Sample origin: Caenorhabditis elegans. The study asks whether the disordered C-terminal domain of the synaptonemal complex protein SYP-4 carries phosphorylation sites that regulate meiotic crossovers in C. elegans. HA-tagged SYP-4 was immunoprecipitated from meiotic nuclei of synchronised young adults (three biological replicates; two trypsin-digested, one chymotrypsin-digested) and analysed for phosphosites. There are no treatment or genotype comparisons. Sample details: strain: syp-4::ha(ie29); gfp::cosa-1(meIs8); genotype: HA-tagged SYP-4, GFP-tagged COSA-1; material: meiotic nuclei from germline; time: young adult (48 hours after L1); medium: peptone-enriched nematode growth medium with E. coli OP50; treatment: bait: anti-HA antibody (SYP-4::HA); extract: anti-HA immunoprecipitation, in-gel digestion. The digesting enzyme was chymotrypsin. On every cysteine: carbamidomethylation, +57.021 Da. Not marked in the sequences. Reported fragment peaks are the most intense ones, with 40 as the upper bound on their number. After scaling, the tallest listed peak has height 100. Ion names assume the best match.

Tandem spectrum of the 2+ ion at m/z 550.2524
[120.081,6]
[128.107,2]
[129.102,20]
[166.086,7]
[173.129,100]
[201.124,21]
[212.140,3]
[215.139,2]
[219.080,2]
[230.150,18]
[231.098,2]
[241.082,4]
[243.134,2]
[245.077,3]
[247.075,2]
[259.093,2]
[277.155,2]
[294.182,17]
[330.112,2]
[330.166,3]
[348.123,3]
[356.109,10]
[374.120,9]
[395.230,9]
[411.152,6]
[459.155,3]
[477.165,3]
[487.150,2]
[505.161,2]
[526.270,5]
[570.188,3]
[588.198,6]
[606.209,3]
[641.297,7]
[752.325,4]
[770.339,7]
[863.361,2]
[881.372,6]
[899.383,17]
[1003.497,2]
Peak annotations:
y1 +F	166.086
y2 +K	294.182
y3 +T	395.230
y4 +M	526.270
y5 +D	641.297
y6 +E	770.339
y7 +E	899.383
b2 +SL	201.124
b3 +E	330.166
y2-NH3	277.155
y6-H2O	752.325
y7-H2O	881.372
a2	173.129
internal TK-H2O	212.140
internal LE-CO	215.139
internal DM-CO	219.080
internal TK	230.150
internal EE-CO	231.098
internal EE-H2O	241.082
internal LE	243.134
internal ED	245.077
internal DM	247.075
internal EE	259.093
internal DMT-H2O	330.112
internal DMT	348.123
internal EED-H2O	356.109
internal EED	374.120
internal EDMT	477.165
internal EEDM	505.161
immonium F	120.081
Candidate: SLEEDMTKF [almost certain, 99%]
Mods: none
Chemical formula: C47H74N10O18S
Bond coverage: 7 of 8
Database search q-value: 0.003
From protein: Protein disulfide-isomerase 2 (pdi-2, Q17770)
Protein positions: 315-323
Neutral mass: 1098.490 Da
Peptide ends: one end was not made by the enzyme